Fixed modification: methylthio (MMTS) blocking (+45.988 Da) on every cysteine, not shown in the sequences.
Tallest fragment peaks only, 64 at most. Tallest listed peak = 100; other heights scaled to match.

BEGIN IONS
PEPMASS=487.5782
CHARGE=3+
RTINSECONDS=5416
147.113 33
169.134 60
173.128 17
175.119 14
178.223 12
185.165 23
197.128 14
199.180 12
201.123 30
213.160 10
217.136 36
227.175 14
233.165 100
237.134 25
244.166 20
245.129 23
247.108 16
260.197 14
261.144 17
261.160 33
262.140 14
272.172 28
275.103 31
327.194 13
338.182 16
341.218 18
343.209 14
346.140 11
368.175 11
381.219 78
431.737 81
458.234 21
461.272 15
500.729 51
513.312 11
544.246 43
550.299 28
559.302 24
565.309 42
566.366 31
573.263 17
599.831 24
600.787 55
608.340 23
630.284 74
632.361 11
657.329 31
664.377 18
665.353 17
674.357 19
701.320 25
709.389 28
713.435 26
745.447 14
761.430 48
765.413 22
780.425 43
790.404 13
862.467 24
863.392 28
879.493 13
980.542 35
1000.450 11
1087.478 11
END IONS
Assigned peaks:
233.165: a2
600.787: y10²⁺
500.729: y8²⁺
544.246: y9²⁺
147.113: y1
261.160: b2
657.329: y11²⁺
863.392: y7
338.182: internal-LSH
461.272: b4
262.140: y2
1000.450: y8
1087.478: y9
Call: FLLSHENLNMDK (0.99)
PTMs: none | Formula: C64H101N17O20S | Theoretical neutral mass: 1459.7129 Da | Precursor error: -0.1 ppm | Intensity explained: 25% | Cleavages seen: 7 of 11 | Protein's organism: Mus musculus | Measured neutral mass: 1459.713 Da

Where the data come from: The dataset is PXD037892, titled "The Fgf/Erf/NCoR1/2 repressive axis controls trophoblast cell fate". The sample analysed here came from Mus musculus. Anti-FLAG M2 co-immunoprecipitation from nuclear extracts of Tbl1x-3xFlag trophoblast stem cells; on-bead trypsin/LysC digestion; nano RSLC coupled to Orbitrap Fusion Lumos or Q Exactive HF. Conditions of this sample: strain: TSGFP trophoblast stem cell line; material: trophoblast stem cells; genotype: Tbl1x-3xFlag overexpression; treatment: PD0325901; dose: 3 µM; extract: anti-FLAG co-immunoprecipitation of nuclear extract, on-bead digest; method: Orbitrap Fusion Lumos. The proteins underwent trypsin digestion. These are HCD spectra.